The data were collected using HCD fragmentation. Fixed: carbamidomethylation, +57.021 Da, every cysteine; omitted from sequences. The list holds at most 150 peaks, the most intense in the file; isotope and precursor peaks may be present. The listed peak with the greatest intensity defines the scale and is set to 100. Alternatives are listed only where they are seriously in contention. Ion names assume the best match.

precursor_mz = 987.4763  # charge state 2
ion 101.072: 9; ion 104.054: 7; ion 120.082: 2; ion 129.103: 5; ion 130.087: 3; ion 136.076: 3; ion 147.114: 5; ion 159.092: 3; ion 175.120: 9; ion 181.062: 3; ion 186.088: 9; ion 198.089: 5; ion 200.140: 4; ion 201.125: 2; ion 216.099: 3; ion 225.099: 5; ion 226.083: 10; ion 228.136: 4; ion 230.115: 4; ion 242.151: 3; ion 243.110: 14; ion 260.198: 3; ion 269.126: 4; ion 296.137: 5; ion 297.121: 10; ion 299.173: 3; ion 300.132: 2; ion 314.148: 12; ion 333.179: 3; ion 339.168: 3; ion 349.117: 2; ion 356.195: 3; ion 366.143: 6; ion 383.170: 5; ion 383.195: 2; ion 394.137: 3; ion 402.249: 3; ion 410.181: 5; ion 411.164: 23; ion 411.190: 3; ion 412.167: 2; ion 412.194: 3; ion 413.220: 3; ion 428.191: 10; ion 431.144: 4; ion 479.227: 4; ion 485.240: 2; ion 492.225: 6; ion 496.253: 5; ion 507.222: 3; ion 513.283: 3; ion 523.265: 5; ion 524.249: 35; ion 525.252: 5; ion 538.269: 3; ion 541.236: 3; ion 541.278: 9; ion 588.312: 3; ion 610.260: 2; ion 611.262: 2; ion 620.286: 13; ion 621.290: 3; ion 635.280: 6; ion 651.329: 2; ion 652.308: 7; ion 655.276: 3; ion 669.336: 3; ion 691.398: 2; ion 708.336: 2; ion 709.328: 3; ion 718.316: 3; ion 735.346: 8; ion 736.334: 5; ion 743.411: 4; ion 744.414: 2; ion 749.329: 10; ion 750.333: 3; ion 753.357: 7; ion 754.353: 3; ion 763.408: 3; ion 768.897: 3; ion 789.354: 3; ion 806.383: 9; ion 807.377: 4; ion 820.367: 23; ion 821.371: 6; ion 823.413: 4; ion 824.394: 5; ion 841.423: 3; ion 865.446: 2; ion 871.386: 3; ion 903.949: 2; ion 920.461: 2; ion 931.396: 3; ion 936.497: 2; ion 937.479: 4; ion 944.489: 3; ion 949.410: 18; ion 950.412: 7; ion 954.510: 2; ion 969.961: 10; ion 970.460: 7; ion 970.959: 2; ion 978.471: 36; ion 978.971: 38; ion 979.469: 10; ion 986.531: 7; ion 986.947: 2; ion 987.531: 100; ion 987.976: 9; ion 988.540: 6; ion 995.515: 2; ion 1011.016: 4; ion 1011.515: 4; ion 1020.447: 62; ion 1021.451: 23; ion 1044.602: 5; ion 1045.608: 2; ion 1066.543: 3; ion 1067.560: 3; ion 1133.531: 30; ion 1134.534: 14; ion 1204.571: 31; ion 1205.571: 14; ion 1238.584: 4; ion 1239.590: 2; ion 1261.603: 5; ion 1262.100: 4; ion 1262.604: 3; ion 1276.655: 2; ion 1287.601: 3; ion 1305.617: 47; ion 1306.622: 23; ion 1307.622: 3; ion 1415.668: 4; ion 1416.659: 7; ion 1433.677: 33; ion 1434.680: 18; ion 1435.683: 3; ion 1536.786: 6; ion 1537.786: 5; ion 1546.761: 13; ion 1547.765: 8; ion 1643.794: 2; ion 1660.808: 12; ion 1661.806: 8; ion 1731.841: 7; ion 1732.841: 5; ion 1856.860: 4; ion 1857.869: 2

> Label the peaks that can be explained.
y4 at 492.225, y5 +Q at 620.286, y6 +E at 749.329, y7 +A at 820.367, y8 +E at 949.410, y9 +A at 1020.447, y10 +I at 1133.531, y11 +A at 1204.571, y12 +T at 1305.617, y13 +Q at 1433.677, y14 +L at 1546.761, y15 +N at 1660.808, y16 +A at 1731.841, b2 +QN at 243.110, b3 +A at 314.148, b4 +N at 428.191, b5 +L at 541.278, b6 +Q at 669.336, b8 +TA at 841.423, b9 +I at 954.510, y8-H2O at 931.396, y12-H2O at 1287.601, y13-H2O at 1415.668, y13-NH3 at 1416.659, y13-H2O++ at 708.336, b2-H2O at 225.099, b2-NH3 at 226.083, b3-H2O at 296.137, b3-NH3 at 297.121, b4-H2O at 410.181, b4-NH3 at 411.164, b5-H2O at 523.265, b5-NH3 at 524.249, b6-H2O at 651.329, b6-NH3 at 652.308, b7-NH3 at 753.357, b8-H2O at 823.413, b8-NH3 at 824.394, b9-H2O at 936.497, b9-NH3 at 937.479, b17-H2O++ at 903.949, a1 at 101.072, a5 at 513.283, precursor-H2O++ at 978.471, int NA at 186.088, int NL-CO at 200.140, int NL at 228.136, int QT at 230.115, int LQ at 242.151, int ANL at 299.173, int NAN at 300.132, int NLQ at 356.195, int NANL at 413.220, Imm-M at 104.054, b4-NH3 13C at 412.167, b5-NH3 13C at 525.252, y5 13C at 621.290, y6 13C at 750.333, y7 13C at 821.371, y8 13C at 950.412, precursor-H2O++ 13C at 978.971, precursor-H2O++ 13C2 at 979.469, y9 13C at 1021.451, y10 13C at 1134.534, y11 13C at 1205.571, y12 13C at 1306.622, y12 13C2 at 1307.622, y13 13C at 1434.680, y13 13C2 at 1435.683, y14 13C at 1547.765, y15 13C at 1661.806, y16 13C at 1732.841

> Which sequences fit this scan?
{"QNANLQTAIAEAEQRGEM": "secure, 99%"}

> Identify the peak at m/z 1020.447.
The ion y9 gives the peak at m/z 1020.447; it corresponds to the last 9 residues (AEAEQRGEM), charge 1+.

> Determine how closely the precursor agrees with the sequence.
The deviation from the calculated m/z of 987.4709 is +5.5 ppm.

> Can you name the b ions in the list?
b2, b3, b4, b5, b6, b8 and b9.

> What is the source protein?
Keratin, type II cytoskeletal 2 oral (KRT76, Q01546), residues 421 to 438.